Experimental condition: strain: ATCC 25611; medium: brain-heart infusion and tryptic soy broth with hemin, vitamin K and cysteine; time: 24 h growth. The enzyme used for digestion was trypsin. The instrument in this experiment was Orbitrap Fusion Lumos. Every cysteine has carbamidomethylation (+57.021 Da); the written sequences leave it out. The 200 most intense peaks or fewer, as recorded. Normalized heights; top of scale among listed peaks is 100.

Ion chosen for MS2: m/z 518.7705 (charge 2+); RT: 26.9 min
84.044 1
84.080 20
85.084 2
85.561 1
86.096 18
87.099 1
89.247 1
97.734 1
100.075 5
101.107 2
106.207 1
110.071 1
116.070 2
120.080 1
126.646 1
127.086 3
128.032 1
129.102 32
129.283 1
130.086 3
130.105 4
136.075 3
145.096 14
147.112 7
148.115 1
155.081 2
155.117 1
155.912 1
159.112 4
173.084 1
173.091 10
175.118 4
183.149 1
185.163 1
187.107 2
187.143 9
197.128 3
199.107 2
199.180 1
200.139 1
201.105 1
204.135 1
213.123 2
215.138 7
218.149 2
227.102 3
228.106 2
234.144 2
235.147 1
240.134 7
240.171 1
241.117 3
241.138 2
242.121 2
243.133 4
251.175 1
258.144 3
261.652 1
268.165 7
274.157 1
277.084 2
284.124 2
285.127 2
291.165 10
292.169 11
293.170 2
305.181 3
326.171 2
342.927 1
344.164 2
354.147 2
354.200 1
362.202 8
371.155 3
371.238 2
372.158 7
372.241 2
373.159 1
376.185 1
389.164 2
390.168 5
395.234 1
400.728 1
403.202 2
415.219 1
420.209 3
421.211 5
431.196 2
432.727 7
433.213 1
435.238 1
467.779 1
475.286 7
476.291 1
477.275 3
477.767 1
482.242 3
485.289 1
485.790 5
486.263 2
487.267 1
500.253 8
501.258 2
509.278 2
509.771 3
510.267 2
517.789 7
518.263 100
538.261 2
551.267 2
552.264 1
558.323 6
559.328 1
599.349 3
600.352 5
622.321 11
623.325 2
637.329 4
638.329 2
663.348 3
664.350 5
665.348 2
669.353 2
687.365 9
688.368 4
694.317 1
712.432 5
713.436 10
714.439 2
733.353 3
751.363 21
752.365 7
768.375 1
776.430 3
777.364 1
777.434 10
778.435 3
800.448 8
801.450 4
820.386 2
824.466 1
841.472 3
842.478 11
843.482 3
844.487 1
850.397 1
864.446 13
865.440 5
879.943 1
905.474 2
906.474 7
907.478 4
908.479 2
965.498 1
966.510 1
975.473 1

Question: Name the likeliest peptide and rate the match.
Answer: ATLEM[Oxidation]LGSAK
Confidence: 0.99

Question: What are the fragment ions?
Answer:
147.112	y1
218.149	y2
305.181	y3
362.202	y4
475.286	y5
622.321	y6
751.363	y7
376.185	y7++
864.446	y8
432.727	y8++
965.498	y9
173.091	b2
415.219	b4
129.102	y1-H2O
130.086	y1-NH3
200.139	y2-H2O
558.323	y6-CH4SO
687.365	y7-CH4SO
733.353	y7-H2O
800.448	y8-CH4SO
400.728	y8-CH4SO++
155.081	b2-H2O
268.165	b3-H2O
145.096	a2
372.158	internal-LEM[Oxidation]-H2O
390.168	internal-LEM[Oxidation]
84.044	immonium E-H2O
84.080	immonium K-NH3
86.096	immonium L/I
101.107	immonium K
85.084	immonium K-NH3 isotope
87.099	immonium L/I isotope
130.105	y1-H2O isotope
148.115	y1 isotope
373.159	internal-LEM[Oxidation]-H2O isotope
476.291	y5 isotope
559.328	y6-CH4SO isotope
623.325	y6 isotope
688.368	y7-CH4SO isotope
752.365	y7 isotope
801.450	y8-CH4SO isotope
966.510	y9 isotope
Likely interfering peptide: KEIIDM[Oxidation]LR [z=2] - y1 175.118, b2 258.144, y3 435.238, y5 663.348, y6 776.430, y7 905.474